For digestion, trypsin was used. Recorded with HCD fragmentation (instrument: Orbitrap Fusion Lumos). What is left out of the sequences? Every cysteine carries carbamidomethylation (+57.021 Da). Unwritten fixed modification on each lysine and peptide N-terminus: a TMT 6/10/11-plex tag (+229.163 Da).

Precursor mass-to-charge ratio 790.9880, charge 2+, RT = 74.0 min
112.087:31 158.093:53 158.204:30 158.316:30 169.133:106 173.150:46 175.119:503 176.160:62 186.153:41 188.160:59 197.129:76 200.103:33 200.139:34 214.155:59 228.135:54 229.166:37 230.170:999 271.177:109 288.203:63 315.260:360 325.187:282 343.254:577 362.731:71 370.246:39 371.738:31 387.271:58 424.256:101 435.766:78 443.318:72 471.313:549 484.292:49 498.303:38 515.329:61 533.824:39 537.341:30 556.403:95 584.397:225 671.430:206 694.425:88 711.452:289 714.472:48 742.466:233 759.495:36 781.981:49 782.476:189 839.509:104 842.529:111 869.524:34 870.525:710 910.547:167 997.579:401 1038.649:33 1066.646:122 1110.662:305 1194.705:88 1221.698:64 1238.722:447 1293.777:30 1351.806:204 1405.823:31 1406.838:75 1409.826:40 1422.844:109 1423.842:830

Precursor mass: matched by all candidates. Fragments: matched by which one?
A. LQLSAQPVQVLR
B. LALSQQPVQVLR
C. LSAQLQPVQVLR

A, LQLSAQPVQVLR. The b and y ions that match come to 19 for A, 15 for B and 14 for C.

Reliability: 0.99
Annotated peaks: 175.119 y1+ | 288.203 y2+ | 387.271 y3+ | 515.329 y4+ | 711.452 y6+ | 839.509 y7+ | 910.547 y8+ | 997.579 y9+ | 1110.662 y10+ | 1238.722 y11+ | 343.254 b1+ | 471.313 b2+ | 584.397 b3+ | 671.430 b4+ | 742.466 b5+ | 870.525 b6+ | 1066.646 b8+ | 1194.705 b9+ | 1293.777 b10+ | 158.093 y1-NH3+ | 271.177 y2-NH3+ | 370.246 y3-NH3+ | 498.303 y4-NH3+ | 694.425 y6-NH3+ | 1221.698 y11-NH3+ | 315.260 a1+ | 443.318 a2+ | 556.403 a3+ | 714.472 a5+ | 842.529 a6+ | 1038.649 a8+ | 781.981 precursor-H2O++ | 782.476 precursor-NH3++ | 169.133 PV-CO internal | 197.129 PV internal | 200.103 AQ internal | 200.139 VQ-CO internal | 228.135 VQ internal | 325.187 QPV internal | 424.256 PVQV internal | 537.341 PVQVL internal | 112.087 immonium R-NH3 | 230.170 cleaved tag